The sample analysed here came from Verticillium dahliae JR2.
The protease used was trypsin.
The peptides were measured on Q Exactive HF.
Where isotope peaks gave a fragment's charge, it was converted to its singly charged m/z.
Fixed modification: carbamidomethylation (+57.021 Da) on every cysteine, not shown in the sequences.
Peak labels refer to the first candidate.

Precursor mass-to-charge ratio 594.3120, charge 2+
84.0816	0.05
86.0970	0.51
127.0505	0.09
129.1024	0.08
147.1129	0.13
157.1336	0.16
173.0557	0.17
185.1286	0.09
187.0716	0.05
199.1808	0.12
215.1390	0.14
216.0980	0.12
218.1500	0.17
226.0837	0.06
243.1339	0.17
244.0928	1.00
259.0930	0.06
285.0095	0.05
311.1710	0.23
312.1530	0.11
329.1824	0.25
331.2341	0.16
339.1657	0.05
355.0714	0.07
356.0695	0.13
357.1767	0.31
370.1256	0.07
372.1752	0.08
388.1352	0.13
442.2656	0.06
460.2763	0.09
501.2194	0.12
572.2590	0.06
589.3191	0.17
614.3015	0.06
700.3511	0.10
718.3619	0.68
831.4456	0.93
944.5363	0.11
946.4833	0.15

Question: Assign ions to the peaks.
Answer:
* 147.1129 = y1
* 218.1500 = y2
* 331.2341 = y3
* 460.2763 = y4
* 589.3191 = y5
* 718.3619 = y6
* 831.4456 = y7
* 944.5363 = y8
* 173.0557 = b2
* 244.0928 = b3
* 357.1767 = b4
* 129.1024 = y1-H2O
* 442.2656 = y4-H2O
* 700.3511 = y6-H2O
* 226.0837 = b3-H2O
* 339.1657 = b4-H2O
* 216.0980 = a3
* 329.1824 = a4
* 157.1336 = int(AL-CO)
* 185.1286 = int(AL)
* 187.0716 = int(DA)
* 215.1390 = int(IE-CO)
* 243.1339 = int(IE)
* 259.0930 = int(EE)
* 370.1256 = int(EEE-H2O)
* 372.1752 = int(IEE)
* 388.1352 = int(EEE)
* 501.2194 = int(IEEE)
* 84.0816 = Imm-K-NH3
* 86.0970 = Imm-L/I

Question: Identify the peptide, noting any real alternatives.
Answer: GDALIEEELAK
ID confidence: 0.99

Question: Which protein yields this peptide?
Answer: Peptidase M24 domain-containing protein (BJF96_g1723, A0AA44WSH2), residues 52 to 62; it is shared, with other genes numbering 1.

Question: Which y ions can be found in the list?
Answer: y1, y2, y3, y4, y5, y6, y7 and y8.

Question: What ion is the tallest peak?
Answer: m/z: 244.0928 | Ion: b3 | Description: the first 3 residues (GDA), charge 1+

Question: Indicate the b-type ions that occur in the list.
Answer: b2, b3 and b4.